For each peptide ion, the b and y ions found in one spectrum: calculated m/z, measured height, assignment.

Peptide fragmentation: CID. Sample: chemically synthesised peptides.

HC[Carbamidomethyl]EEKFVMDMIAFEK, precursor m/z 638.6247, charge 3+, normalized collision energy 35
m/z 212.116, I 1, annotation y3²⁺
m/z 214.073, I 1, annotation b3²⁺
m/z 276.155, I 7, annotation y2
m/z 278.595, I 1, annotation b4²⁺
m/z 298.097, I 14, annotation b2
m/z 304.176, I 2, annotation y5²⁺
m/z 369.696, I 5, annotation y6²⁺
m/z 416.176, I 29, annotation b6²⁺
m/z 423.224, I 14, annotation y3
m/z 427.139, I 6, annotation b3
m/z 427.210, I 6, annotation y7²⁺
m/z 465.711, I 36, annotation b7²⁺
m/z 492.730, I 6, annotation y8²⁺
m/z 494.261, I 33, annotation y4
m/z 531.231, I 27, annotation b8²⁺
m/z 542.264, I 8, annotation y9²⁺
m/z 556.182, I 28, annotation b4
m/z 588.744, I 32, annotation b9²⁺
m/z 607.345, I 39, annotation y5
m/z 615.799, I 17, annotation y10²⁺
m/z 654.265, I 13, annotation b10²⁺
m/z 679.846, I 6, annotation y11²⁺
m/z 684.277, I 41, annotation b5
m/z 710.807, I 9, annotation b11²⁺
m/z 738.385, I 33, annotation y6
m/z 744.367, I 17, annotation y12²⁺
m/z 746.325, I 23, annotation b12²⁺
m/z 808.889, I 20, annotation y13²⁺
m/z 819.859, I 10, annotation b13²⁺
m/z 831.345, I 8, annotation b6
m/z 853.412, I 69, annotation y7
m/z 884.381, I 22, annotation b14²⁺
m/z 888.904, I 100, annotation y14²⁺
m/z 930.414, I 10, annotation b7
m/z 984.453, I 97, annotation y8
m/z 1061.454, I 2, annotation b8
m/z 1083.521, I 30, annotation y9
m/z 1176.481, I 2, annotation b9
m/z 1230.590, I 6, annotation y10
m/z 1307.522, I 1, annotation b10
m/z 1491.643, I 1, annotation b12

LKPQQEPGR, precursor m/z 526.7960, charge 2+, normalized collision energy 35
m/z 175.119, I 1, annotation y1
m/z 232.140, I 1, annotation y2
m/z 234.152, I 1, annotation b4²⁺
m/z 242.186, I 15, annotation b2
m/z 298.182, I 1, annotation b5²⁺
m/z 329.193, I 8, annotation y3
m/z 339.239, I 1, annotation b3
m/z 357.680, I 1, annotation y6²⁺
m/z 406.206, I 89, annotation y7²⁺
m/z 411.229, I 1, annotation b7²⁺
m/z 458.236, I 3, annotation y4
m/z 467.298, I 1, annotation b4
m/z 470.254, I 5, annotation y8²⁺
m/z 586.294, I 5, annotation y5
m/z 595.356, I 1, annotation b5
m/z 714.353, I 2, annotation y6
m/z 724.399, I 5, annotation b6
m/z 811.406, I 100, annotation y7
m/z 821.452, I 1, annotation b7
m/z 878.473, I 1, annotation b8

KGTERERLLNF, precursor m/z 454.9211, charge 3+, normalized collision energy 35
m/z 166.086, I 3, annotation y1
m/z 186.124, I 1, annotation b2
m/z 280.129, I 1, annotation y2
m/z 287.171, I 1, annotation b3
m/z 351.182, I 1, annotation b6²⁺
m/z 393.213, I 1, annotation y3
m/z 396.224, I 1, annotation y6²⁺
m/z 416.214, I 1, annotation b4
m/z 429.233, I 1, annotation b7²⁺
m/z 474.275, I 3, annotation y7²⁺
m/z 485.775, I 1, annotation b8²⁺
m/z 506.297, I 1, annotation y4
m/z 538.796, I 1, annotation y8²⁺
m/z 542.317, I 1, annotation b9²⁺
m/z 572.315, I 1, annotation b5
m/z 589.320, I 6, annotation y9²⁺
m/z 599.339, I 9, annotation b10²⁺
m/z 617.831, I 100, annotation y10²⁺
m/z 662.398, I 1, annotation y5
m/z 701.358, I 1, annotation b6
m/z 791.441, I 1, annotation y6
m/z 857.459, I 1, annotation b7

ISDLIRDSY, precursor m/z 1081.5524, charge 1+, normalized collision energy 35
m/z 316.150, I 2, annotation b3
m/z 384.140, I 1, annotation y3
m/z 429.234, I 5, annotation b4
m/z 540.241, I 3, annotation y4
m/z 542.318, I 2, annotation b5
m/z 653.325, I 4, annotation y5
m/z 698.420, I 10, annotation b6
m/z 766.409, I 100, annotation y6
m/z 813.446, I 23, annotation b7
m/z 881.436, I 7, annotation y7
m/z 900.479, I 8, annotation b8
m/z 968.468, I 1, annotation y8

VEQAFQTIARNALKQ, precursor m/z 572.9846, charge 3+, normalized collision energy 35
m/z 229.118, I 12, annotation b2
m/z 230.150, I 1, annotation y4²⁺
m/z 275.171, I 1, annotation y2
m/z 287.171, I 1, annotation y5²⁺
m/z 357.177, I 5, annotation b3
m/z 365.222, I 1, annotation y6²⁺
m/z 388.255, I 1, annotation y3
m/z 400.741, I 4, annotation y7²⁺
m/z 428.214, I 3, annotation b4
m/z 457.283, I 1, annotation y8²⁺
m/z 459.293, I 1, annotation y4
m/z 507.806, I 5, annotation y9²⁺
m/z 571.836, I 1, annotation y10²⁺
m/z 575.282, I 1, annotation b5
m/z 629.831, I 1, annotation b11²⁺
m/z 645.370, I 17, annotation y11²⁺
m/z 665.349, I 4, annotation b12²⁺
m/z 680.888, I 26, annotation y12²⁺
m/z 703.341, I 1, annotation b6
m/z 721.891, I 3, annotation b13²⁺
m/z 729.437, I 1, annotation y6
m/z 744.918, I 100, annotation y13²⁺
m/z 785.939, I 1, annotation b14²⁺
m/z 800.474, I 4, annotation y7
m/z 804.389, I 1, annotation b7
m/z 809.439, I 20, annotation y14²⁺
m/z 917.473, I 1, annotation b8
m/z 988.510, I 1, annotation b9
m/z 1014.605, I 1, annotation y9
m/z 1144.611, I 1, annotation b10
m/z 1258.654, I 1, annotation b11
m/z 1289.732, I 1, annotation y11
m/z 1329.691, I 1, annotation b12
m/z 1442.775, I 1, annotation b13

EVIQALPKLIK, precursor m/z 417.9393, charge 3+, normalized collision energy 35
m/z 147.113, I 1, annotation y1
m/z 187.144, I 1, annotation y3²⁺
m/z 229.118, I 1, annotation b2
m/z 251.192, I 1, annotation y4²⁺
m/z 260.197, I 1, annotation y2
m/z 299.718, I 10, annotation y5²⁺
m/z 342.202, I 41, annotation b3
m/z 356.260, I 35, annotation y6²⁺
m/z 373.281, I 1, annotation y3
m/z 391.779, I 100, annotation y7²⁺
m/z 440.269, I 1, annotation b8²⁺
m/z 455.808, I 65, annotation y8²⁺
m/z 470.261, I 1, annotation b4
m/z 501.376, I 1, annotation y4
m/z 512.350, I 19, annotation y9²⁺
m/z 553.353, I 1, annotation b10²⁺
m/z 561.884, I 1, annotation y10²⁺
m/z 598.429, I 1, annotation y5
m/z 654.382, I 1, annotation b6
m/z 711.513, I 1, annotation y6
m/z 782.550, I 1, annotation y7
m/z 992.614, I 1, annotation b9

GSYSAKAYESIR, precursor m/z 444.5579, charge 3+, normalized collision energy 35
m/z 145.061, I 6, annotation b2
m/z 175.119, I 1, annotation y1
m/z 188.121, I 1, annotation y3²⁺
m/z 252.642, I 1, annotation y4²⁺
m/z 288.203, I 1, annotation y2
m/z 297.648, I 1, annotation b6²⁺
m/z 308.124, I 2, annotation b3
m/z 333.166, I 1, annotation b7²⁺
m/z 334.174, I 3, annotation y5²⁺
m/z 369.693, I 1, annotation y6²⁺
m/z 375.235, I 9, annotation y3
m/z 395.156, I 5, annotation b4
m/z 414.698, I 4, annotation b8²⁺
m/z 433.740, I 2, annotation y7²⁺
m/z 466.193, I 1, annotation b5
m/z 469.259, I 21, annotation y8²⁺
m/z 479.219, I 4, annotation b9²⁺
m/z 504.278, I 12, annotation y4
m/z 512.775, I 43, annotation y9²⁺
m/z 522.735, I 1, annotation b10²⁺
m/z 579.277, I 1, annotation b11²⁺
m/z 594.288, I 100, annotation b6
m/z 594.306, I 100, annotation y10²⁺
m/z 637.822, I 1, annotation y11²⁺
m/z 665.325, I 2, annotation b7
m/z 667.341, I 2, annotation y5
m/z 738.378, I 1, annotation y6
m/z 828.389, I 1, annotation b8
m/z 957.431, I 1, annotation b9

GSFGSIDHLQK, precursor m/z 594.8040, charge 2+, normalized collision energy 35
m/z 275.171, I 12, annotation y2
m/z 292.129, I 4, annotation b3
m/z 320.674, I 1, annotation y5²⁺
m/z 349.151, I 6, annotation b4
m/z 377.216, I 2, annotation y6²⁺
m/z 388.255, I 17, annotation y3
m/z 401.180, I 2, annotation b8²⁺
m/z 420.732, I 9, annotation y7²⁺
m/z 436.183, I 6, annotation b5
m/z 449.243, I 43, annotation y8²⁺
m/z 457.722, I 4, annotation b9²⁺
m/z 521.751, I 6, annotation b10²⁺
m/z 522.777, I 100, annotation y9²⁺
m/z 525.314, I 43, annotation y4
m/z 549.267, I 4, annotation b6
m/z 566.293, I 16, annotation y10²⁺
m/z 640.341, I 72, annotation y5
m/z 664.294, I 8, annotation b7
m/z 753.425, I 50, annotation y6
m/z 801.353, I 17, annotation b8
m/z 840.457, I 46, annotation y7
m/z 897.479, I 79, annotation y8
m/z 914.437, I 38, annotation b9
m/z 1042.495, I 56, annotation b10
m/z 1044.547, I 11, annotation y9

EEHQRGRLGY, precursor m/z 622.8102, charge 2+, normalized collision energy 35
m/z 182.081, I 1, annotation y1
m/z 239.103, I 1, annotation y2
m/z 259.092, I 1, annotation b2
m/z 352.187, I 2, annotation y3
m/z 361.209, I 1, annotation y6²⁺
m/z 369.170, I 1, annotation b6²⁺
m/z 396.151, I 4, annotation b3
m/z 425.238, I 3, annotation y7²⁺
m/z 447.220, I 17, annotation b7²⁺
m/z 493.768, I 100, annotation y8²⁺
m/z 503.762, I 3, annotation b8²⁺
m/z 508.288, I 3, annotation y4
m/z 524.210, I 8, annotation b4
m/z 532.273, I 19, annotation b9²⁺
m/z 558.289, I 69, annotation y9²⁺
m/z 565.309, I 19, annotation y5
m/z 680.311, I 6, annotation b5
m/z 721.410, I 2, annotation y6
m/z 737.333, I 2, annotation b6
m/z 849.469, I 1, annotation y7
m/z 986.528, I 1, annotation y8

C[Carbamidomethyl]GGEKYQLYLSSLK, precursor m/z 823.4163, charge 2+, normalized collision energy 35
m/z 260.197, I 6, annotation y2
m/z 275.081, I 10, annotation b3
m/z 347.229, I 12, annotation y3
m/z 404.123, I 26, annotation b4
m/z 434.261, I 33, annotation y4
m/z 468.716, I 1, annotation b8²⁺
m/z 476.279, I 1, annotation y8²⁺
m/z 532.218, I 11, annotation b5
m/z 547.345, I 30, annotation y5
m/z 550.247, I 21, annotation b9²⁺
m/z 606.790, I 20, annotation b10²⁺
m/z 621.858, I 14, annotation y10²⁺
m/z 650.306, I 7, annotation b11²⁺
m/z 686.380, I 3, annotation y11²⁺
m/z 693.822, I 3, annotation b12²⁺
m/z 695.282, I 18, annotation b6
m/z 710.408, I 44, annotation y6
m/z 714.890, I 24, annotation y12²⁺
m/z 743.401, I 16, annotation y13²⁺
m/z 750.364, I 4, annotation b13²⁺
m/z 823.340, I 1, annotation b7
m/z 823.492, I 1, annotation y7
m/z 936.424, I 29, annotation b8
m/z 951.551, I 46, annotation y8
m/z 1099.488, I 28, annotation b9
m/z 1114.614, I 100, annotation y9
m/z 1212.572, I 26, annotation b10
m/z 1242.709, I 32, annotation y10
m/z 1299.604, I 11, annotation b11
m/z 1371.752, I 4, annotation y11
m/z 1386.636, I 8, annotation b12
m/z 1428.773, I 4, annotation y12
m/z 1485.795, I 1, annotation y13
m/z 1499.720, I 10, annotation b13

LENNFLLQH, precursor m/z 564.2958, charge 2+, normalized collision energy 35
m/z 243.134, I 32, annotation b2
m/z 284.135, I 8, annotation y2
m/z 329.190, I 1, annotation y5²⁺
m/z 357.177, I 5, annotation b3
m/z 386.211, I 1, annotation y6²⁺
m/z 397.219, I 70, annotation y3
m/z 443.233, I 12, annotation y7²⁺
m/z 471.220, I 12, annotation b4
m/z 507.754, I 9, annotation y8²⁺
m/z 510.303, I 59, annotation y4
m/z 618.288, I 21, annotation b5
m/z 657.372, I 28, annotation y5
m/z 731.372, I 18, annotation b6
m/z 771.415, I 16, annotation y6
m/z 844.456, I 4, annotation b7
m/z 885.458, I 100, annotation y7
m/z 972.515, I 6, annotation b8
m/z 1014.500, I 5, annotation y8